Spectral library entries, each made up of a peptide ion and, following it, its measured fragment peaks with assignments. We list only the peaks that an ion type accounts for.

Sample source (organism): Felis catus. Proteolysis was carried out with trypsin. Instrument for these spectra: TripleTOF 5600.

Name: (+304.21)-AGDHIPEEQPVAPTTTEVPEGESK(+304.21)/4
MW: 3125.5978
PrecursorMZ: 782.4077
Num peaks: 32
169.133 12 internal PV-CO
171.112 8 internal VA
181.097 7 internal PT-H2O
197.126 10 internal PV
199.106 36 internal PT
227.102 26 internal PE
231.098 6 internal TE
268.166 13 internal PVA
282.145 15 internal PTT-H2O
284.122 9 internal PEG
300.154 6 internal PTT
343.179 7 b(4)²⁺
356.145 11 internal PEE
376.253 7 b(1)
413.168 6 internal PEGE
451.316 15 y(1)
484.202 29 internal PEEQ
530.247 7 internal PTTTE
538.353 18 y(2)
548.299 29 b(3)
577.290 9 b(8)²⁺
685.361 73 b(4)
724.422 21 y(4)
770.451 12 a(5)
774.906 17 b(12)²⁺
798.435 100 b(5)
853.455 13 y(5)
950.505 90 y(6)
1153.574 9 b(8)
1281.642 62 b(9)
1378.685 11 b(10)
1477.758 8 b(11)
Probability: 0.99

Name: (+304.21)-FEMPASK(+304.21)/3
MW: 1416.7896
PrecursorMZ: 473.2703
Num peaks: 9
104.052 13 imm(M)
305.209 56 cleaved tag
419.237 18 y(5)²⁺
451.313 100 y(1)
452.274 24 b(1)
520.339 10 y(2)-H2O
538.343 17 y(2)
609.381 15 y(3)
712.344 12 b(3)
Probability: 0.99

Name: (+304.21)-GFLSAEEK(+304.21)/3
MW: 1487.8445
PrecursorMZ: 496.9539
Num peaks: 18
102.054 9 imm(E)
173.090 7 internal AE-CO
201.085 9 internal AE
305.211 15 cleaved tag
362.231 80 b(1)
451.319 58 y(1)
481.310 52 a(2)
509.302 100 b(2)
562.341 9 y(2)-H2O
580.370 14 y(2)
594.397 8 a(3)
622.389 22 b(3)
691.392 34 y(3)-H2O
691.398 4 b(4)-H2O
692.387 6 y(3)-NH3
709.399 15 y(3)
709.422 14 b(4)
780.443 8 b(5)
Probability: 0.99

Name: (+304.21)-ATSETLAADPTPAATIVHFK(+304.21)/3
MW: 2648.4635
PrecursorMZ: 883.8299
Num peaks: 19
110.073 50 imm(H)
376.249 86 b(1)
451.321 95 y(1)
477.297 43 b(2)
546.320 30 b(3)-H2O
598.389 100 y(2)
644.391 43 y(9)²⁺
675.350 29 b(4)-H2O
693.368 42 b(4)
735.450 79 y(3)
776.421 41 b(5)-H2O
794.420 41 b(5)
834.513 83 y(4)
907.493 52 b(6)
978.544 73 b(7)
1048.634 27 y(6)
1049.594 34 b(8)
1164.597 84 b(9)
1485.861 34 y(11)
Probability: 0.99

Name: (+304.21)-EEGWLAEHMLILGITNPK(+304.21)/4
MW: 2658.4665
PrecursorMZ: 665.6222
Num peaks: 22
110.071 32 imm(H)
159.092 10 imm(W)
216.098 5 internal TN
267.108 5 internal EH
269.106 5 internal HM
434.249 6 b(1)
451.316 39 y(1)
548.369 100 y(2)
563.297 5 b(2)
620.326 12 b(3)
662.406 7 y(3)
806.388 20 b(4)
807.418 16 b(11)²⁺
919.488 8 b(5)
990.516 15 b(6)
1119.567 69 b(7)
1228.626 15 a(8)
1256.620 74 b(8)
1387.672 59 b(9)
1472.744 7 a(10)
1500.752 52 b(10)
1783.968 6 b(13)
Probability: 0.99

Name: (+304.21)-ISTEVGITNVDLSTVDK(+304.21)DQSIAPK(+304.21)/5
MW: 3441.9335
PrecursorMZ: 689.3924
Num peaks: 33
102.055 5 imm(E)
143.118 15 internal GI-CO
171.112 5 internal GI
173.129 7 internal LS-CO
183.113 5 internal LS-H2O
186.125 13 internal NV-CO
198.087 5 internal TN-H2O
201.124 9 internal LS
214.119 10 internal NV
216.098 29 internal TN
229.119 8 internal EV
254.151 7 internal GIT-H2O
272.162 8 internal GIT
305.211 36 cleaved tag
390.301 9 a(1)
418.294 70 b(1)
430.193 11 internal TNVD
451.316 66 y(1)
487.317 18 b(2)-H2O
505.328 18 b(2)
548.370 31 y(2)
570.349 7 y(10)³⁺
588.366 28 b(3)-H2O
606.373 20 b(3)
619.404 29 y(3)
707.427 12 a(4)
717.419 8 b(4)-H2O
735.417 100 b(4)
806.492 6 a(5)
834.491 31 b(5)
891.507 98 b(6)
1004.586 20 b(7)
1105.655 6 b(8)
Probability: 0.99